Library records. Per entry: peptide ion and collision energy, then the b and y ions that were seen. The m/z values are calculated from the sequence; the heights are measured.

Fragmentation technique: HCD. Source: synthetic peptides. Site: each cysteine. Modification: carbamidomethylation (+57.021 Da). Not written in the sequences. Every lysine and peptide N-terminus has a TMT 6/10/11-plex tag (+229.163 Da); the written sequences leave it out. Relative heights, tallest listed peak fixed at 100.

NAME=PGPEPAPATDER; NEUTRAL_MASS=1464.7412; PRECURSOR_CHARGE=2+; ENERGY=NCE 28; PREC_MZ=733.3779
peak_mz | I(rel) | Annotation
----- | ----- | -----
1291.637 | 11 | b(11)
1162.594 | 36 | b(10)
1139.533 | 9 | y(11)
1082.511 | 11 | y(10)
1047.567 | 2 | b(9)
946.520 | 5 | b(8)
856.416 | 32 | y(8)
778.430 | 27 | b(6)
759.363 | 1 | y(7)
707.393 | 3 | b(5)
688.326 | 7 | y(6)
610.340 | 30 | b(4)
520.236 | 1 | y(4)
481.297 | 1 | b(3)
419.188 | 3 | y(3)
384.244 | 16 | b(2)
304.162 | 100 | y(2)
175.119 | 27 | y(1)

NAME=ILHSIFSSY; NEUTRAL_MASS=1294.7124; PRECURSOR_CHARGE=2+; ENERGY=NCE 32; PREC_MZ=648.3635
peak_mz | I(rel) | Annotation
----- | ----- | -----
1027.614 | 3 | b(7)
940.582 | 12 | b(6)
793.513 | 29 | b(5)
680.429 | 41 | b(4)
593.397 | 24 | b(3)
557.827 | 5 | b(8)(2+)
514.311 | 18 | b(7)(2+)
503.214 | 4 | y(4)
470.795 | 34 | b(6)(2+)
456.338 | 16 | b(2)
397.260 | 45 | b(5)(2+)
356.145 | 4 | y(3)
343.254 | 5 | b(1)
340.718 | 100 | b(4)(2+)
269.113 | 18 | y(2)
182.081 | 11 | y(1)

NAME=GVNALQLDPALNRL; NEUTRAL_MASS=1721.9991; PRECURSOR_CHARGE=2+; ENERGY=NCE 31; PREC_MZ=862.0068
peak_mz | I(rel) | Annotation
----- | ----- | -----
1337.754 | 2 | y(12)
1152.674 | 1 | y(10)
1040.594 | 46 | b(8)
1039.589 | 4 | y(9)
925.567 | 3 | b(7)
911.531 | 1 | y(8)
812.483 | 7 | b(6)
798.447 | 1 | y(7)
796.460 | 3 | b(13)(2+)
684.424 | 27 | b(5)
683.420 | 100 | y(6)
571.340 | 9 | b(4)
500.303 | 5 | b(3)
402.246 | 1 | y(3)
386.260 | 6 | b(2)
287.192 | 3 | b(1)

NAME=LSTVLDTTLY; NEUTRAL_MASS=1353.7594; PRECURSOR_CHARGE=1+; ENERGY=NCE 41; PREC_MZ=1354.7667
peak_mz | I(rel) | Annotation
----- | ----- | -----
959.561 | 5 | b(7)
858.513 | 51 | b(6)
743.486 | 16 | b(5)
630.402 | 44 | b(4)
531.334 | 100 | b(3)
430.286 | 80 | b(2)
343.254 | 62 | b(1)

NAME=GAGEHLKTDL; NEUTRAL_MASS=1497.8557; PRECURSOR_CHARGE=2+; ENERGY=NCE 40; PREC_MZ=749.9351
peak_mz | I(rel) | Annotation
----- | ----- | -----
1141.641 | 7 | y(8)
955.577 | 20 | y(6)
818.518 | 26 | y(5)
794.436 | 43 | b(6)
705.434 | 46 | y(4)
684.388 | 64 | b(9)(2+)
681.352 | 100 | b(5)
626.874 | 6 | b(8)(2+)
576.351 | 31 | b(7)(2+)
544.293 | 83 | b(4)
415.250 | 23 | b(3)
358.229 | 23 | b(2)
341.180 | 8 | b(5)(2+)
287.192 | 28 | b(1)

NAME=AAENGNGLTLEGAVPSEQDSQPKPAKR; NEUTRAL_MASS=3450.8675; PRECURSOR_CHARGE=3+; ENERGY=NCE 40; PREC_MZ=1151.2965
peak_mz | I(rel) | Annotation
----- | ----- | -----
1926.081 | 15 | y(13)
1526.801 | 13 | b(14)
1427.733 | 25 | b(13)
1369.868 | 37 | y(8)
1356.696 | 19 | b(12)
1299.674 | 27 | b(11)
1170.632 | 23 | b(10)
1154.777 | 56 | y(6)
1057.548 | 60 | b(9)
963.544 | 44 | y(13)(2+)
956.500 | 81 | b(8)
843.416 | 100 | b(7)
786.394 | 54 | b(6)
700.467 | 77 | y(4)
685.438 | 76 | y(8)(2+)
672.351 | 36 | b(5)
615.330 | 39 | b(4)
603.414 | 24 | y(3)
577.892 | 34 | y(6)(2+)
501.287 | 56 | b(3)
372.244 | 38 | b(2)
301.207 | 72 | b(1)
175.119 | 55 | y(1)

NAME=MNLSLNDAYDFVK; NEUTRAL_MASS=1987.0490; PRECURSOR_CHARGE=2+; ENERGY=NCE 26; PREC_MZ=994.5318
peak_mz | I(rel) | Annotation
----- | ----- | -----
1627.853 | 15 | y(12)
1612.788 | 29 | b(12)
1400.726 | 30 | y(10)
1366.651 | 88 | b(10)
1313.694 | 13 | y(9)
1251.624 | 13 | b(9)
1200.610 | 30 | y(8)
1088.561 | 15 | b(8)
1086.567 | 15 | y(7)
1017.524 | 78 | b(7)
971.540 | 85 | y(6)
902.497 | 19 | b(6)
900.503 | 18 | y(5)
788.454 | 28 | b(5)
737.440 | 20 | y(4)
675.370 | 22 | b(4)
622.413 | 100 | y(3)
588.338 | 35 | b(3)
475.344 | 18 | y(2)
475.254 | 18 | b(2)
376.276 | 76 | y(1)
361.211 | 23 | b(1)

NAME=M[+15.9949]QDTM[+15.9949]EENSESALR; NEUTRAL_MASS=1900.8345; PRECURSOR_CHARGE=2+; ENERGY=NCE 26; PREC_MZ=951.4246
peak_mz | I(rel) | Annotation
----- | ----- | -----
1525.643 | 12 | y(13)
1456.577 | 12 | b(10)
1282.558 | 88 | y(11)
1126.459 | 12 | b(7)
997.417 | 25 | b(6)
905.432 | 38 | y(8)
776.390 | 38 | y(7)
620.291 | 100 | b(3)
505.264 | 12 | b(2)
446.272 | 50 | y(4)
377.206 | 25 | b(1)
175.119 | 50 | y(1)

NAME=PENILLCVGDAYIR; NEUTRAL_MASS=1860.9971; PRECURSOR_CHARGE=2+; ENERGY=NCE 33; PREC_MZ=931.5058
peak_mz | I(rel) | Annotation
----- | ----- | -----
1687.893 | 3 | b(13)
1574.809 | 3 | b(12)
1535.789 | 2 | y(13)
1411.745 | 4 | b(11)
1406.746 | 8 | y(12)
1340.708 | 22 | b(10)
1292.703 | 5 | y(11)
1225.681 | 2 | b(9)
1179.619 | 17 | y(10)
1168.660 | 7 | b(8)
1069.591 | 11 | b(7)
1066.535 | 11 | y(9)
953.451 | 15 | y(8)
909.561 | 28 | b(6)
796.477 | 27 | b(5)
793.420 | 6 | y(7)
694.352 | 7 | y(6)
683.393 | 29 | b(4)
637.330 | 2 | y(5)
570.308 | 21 | b(3)
522.303 | 100 | y(4)
456.266 | 26 | b(2)
451.266 | 4 | y(3)
288.203 | 3 | y(2)
175.119 | 30 | y(1)

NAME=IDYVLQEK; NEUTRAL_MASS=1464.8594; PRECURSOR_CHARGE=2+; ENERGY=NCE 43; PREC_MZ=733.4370
peak_mz | I(rel) | Annotation
----- | ----- | -----
1123.620 | 1 | y(7)
1008.593 | 2 | y(6)
961.556 | 3 | b(6)
845.529 | 3 | y(5)
833.497 | 8 | b(5)
746.461 | 11 | y(4)
720.413 | 22 | b(4)
633.377 | 12 | y(3)
621.345 | 39 | b(3)
505.318 | 13 | y(2)
458.281 | 100 | b(2)
376.276 | 26 | y(1)
343.254 | 20 | b(1)

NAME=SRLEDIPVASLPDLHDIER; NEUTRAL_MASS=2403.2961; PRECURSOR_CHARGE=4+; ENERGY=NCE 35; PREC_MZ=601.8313
peak_mz | I(rel) | Annotation
----- | ----- | -----
1297.731 | 9 | b(10)
1265.648 | 4 | y(11)
1210.699 | 3 | b(9)
1194.611 | 5 | y(10)
1139.662 | 4 | b(8)
1107.579 | 4 | y(9)
994.495 | 94 | y(8)
943.541 | 17 | b(6)
897.442 | 24 | y(7)
868.493 | 2 | b(14)(2+)
830.457 | 23 | b(5)
811.951 | 21 | b(13)(2+)
782.416 | 36 | y(6)
715.430 | 2 | b(4)
705.911 | 15 | b(11)(2+)
669.331 | 46 | y(5)
663.360 | 5 | b(16)(3+)
649.369 | 100 | b(10)(2+)
633.328 | 3 | y(11)(2+)
605.853 | 93 | b(9)(2+)
570.335 | 77 | b(8)(2+)
554.293 | 2 | y(9)(2+)
532.273 | 51 | y(4)
520.801 | 41 | b(7)(2+)
497.751 | 53 | y(8)(2+)
472.274 | 61 | b(6)(2+)
449.225 | 6 | y(7)(2+)
417.246 | 29 | y(3)
415.732 | 75 | b(5)(2+)
391.711 | 22 | y(6)(2+)
358.219 | 5 | b(4)(2+)
335.169 | 44 | y(5)(2+)
304.162 | 5 | y(2)
237.155 | 1 | b(2)(2+)
175.119 | 23 | y(1)

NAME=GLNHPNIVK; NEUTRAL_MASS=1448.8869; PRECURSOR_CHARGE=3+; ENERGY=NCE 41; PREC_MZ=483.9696
peak_mz | I(rel) | Annotation
----- | ----- | -----
862.473 | 1 | b(6)
799.524 | 8 | y(5)
702.471 | 22 | y(4)
651.378 | 28 | b(4)
588.428 | 25 | y(3)
514.319 | 100 | b(3)
488.282 | 1 | b(7)(2+)
475.344 | 57 | y(2)
431.740 | 9 | b(6)(2+)
400.276 | 27 | b(2)
376.276 | 60 | y(1)
374.719 | 2 | b(5)(2+)
326.192 | 10 | b(4)(2+)
287.192 | 13 | b(1)